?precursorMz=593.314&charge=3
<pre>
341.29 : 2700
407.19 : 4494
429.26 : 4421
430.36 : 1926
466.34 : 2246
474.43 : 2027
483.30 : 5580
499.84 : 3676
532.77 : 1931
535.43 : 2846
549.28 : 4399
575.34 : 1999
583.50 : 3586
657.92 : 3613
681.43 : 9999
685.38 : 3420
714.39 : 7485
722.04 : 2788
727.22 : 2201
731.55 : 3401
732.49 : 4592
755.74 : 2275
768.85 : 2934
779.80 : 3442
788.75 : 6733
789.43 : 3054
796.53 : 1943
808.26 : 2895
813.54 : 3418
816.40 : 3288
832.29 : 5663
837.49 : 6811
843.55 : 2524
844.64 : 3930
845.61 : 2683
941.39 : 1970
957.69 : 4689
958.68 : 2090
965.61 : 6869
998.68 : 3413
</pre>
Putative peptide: [Carbamidomethyl]-ALLNNMVQGVSQGYVK
Reliability: 0.60
Labelled peaks: 341.29 y6++ | 466.34 y4+ | 474.43 y9-H2O++ | 483.30 y9++ | 499.84 b9++ | 532.77 y10++ | 549.28 b10++ | 583.50 b5+ | 681.43 y6+ | 685.38 b13++ | 714.39 b6+ | 768.85 y14++ | 796.53 b7-NH3+ | 813.54 b7+ | 816.40 b15++ | 837.49 y8+ | 965.61 y9+ | 998.68 b9+

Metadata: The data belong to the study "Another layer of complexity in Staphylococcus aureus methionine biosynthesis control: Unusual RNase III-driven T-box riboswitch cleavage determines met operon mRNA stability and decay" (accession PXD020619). organism=Staphylococcus aureus subsp. aureus str. Newman. Conditions of this sample: strain: Newman; material: cells; medium: chemically defined medium without methionine; treatment: methionine addition after methionine deprivation; dose: 10 mM methionine; time: 60 min after methionine addition; method: Orbitrap Elite, label-free. Enzyme: trypsin. Fragmentation method: CID. Fragment tolerance: 0.5 m/z.